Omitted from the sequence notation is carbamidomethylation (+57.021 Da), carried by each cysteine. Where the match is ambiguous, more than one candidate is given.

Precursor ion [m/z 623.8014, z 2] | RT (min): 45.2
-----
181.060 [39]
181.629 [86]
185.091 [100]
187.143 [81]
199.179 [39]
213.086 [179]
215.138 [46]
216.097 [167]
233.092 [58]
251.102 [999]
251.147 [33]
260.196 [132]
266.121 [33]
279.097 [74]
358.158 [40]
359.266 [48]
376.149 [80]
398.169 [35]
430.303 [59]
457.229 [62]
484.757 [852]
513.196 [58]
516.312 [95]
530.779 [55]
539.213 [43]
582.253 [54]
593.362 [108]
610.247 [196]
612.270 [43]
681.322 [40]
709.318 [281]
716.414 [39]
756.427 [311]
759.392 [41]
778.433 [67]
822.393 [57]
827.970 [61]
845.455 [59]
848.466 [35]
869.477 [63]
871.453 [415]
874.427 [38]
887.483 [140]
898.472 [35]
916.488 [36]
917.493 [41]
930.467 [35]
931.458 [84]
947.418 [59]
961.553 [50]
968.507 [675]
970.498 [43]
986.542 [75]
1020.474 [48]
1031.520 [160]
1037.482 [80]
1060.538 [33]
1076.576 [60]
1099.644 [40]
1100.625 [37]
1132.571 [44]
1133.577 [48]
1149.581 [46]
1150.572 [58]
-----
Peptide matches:
1) DYPDYYAVIK | very high, 99%
Mods: none; Formula: C60H83N11O18; Theoretical neutral mass: 1245.5918 Da; Error: -2.8 ppm; Bond coverage: 7 of 9; Source protein: Chromatin structure-remodeling complex subunit RSC2 (RSC2, Q06488); Precursor neutral mass: 1245.588 Da; Order not fixed by the main ion series: D1-Y2, I9-K10
Fragment assignments: internal-PD-CO at 185.09; internal-PD at 213.09; a2 at 251.10; y2 at 260.20; b2 at 279.10; y3 at 359.27; b3 at 376.15; internal-YYA at 398.17; y4 at 430.30; y8^2 at 484.76; internal-DYYA at 513.20; internal-YPDY at 539.21; y5 at 593.36; internal-PDYYA at 610.25; internal-PDYYAV at 709.32; y6 at 756.43; y7 at 871.45; y8 at 968.51

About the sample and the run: The sample comes from Saccharomyces cerevisiae. Conditions of this sample: strain: BY4741; material: isolated vacuoles; genotype: vps35 deletion; time: stationary phase. Protein cleavage by trypsin. Peptides were fragmented with HCD and the spectra were recorded on Orbitrap Eclipse.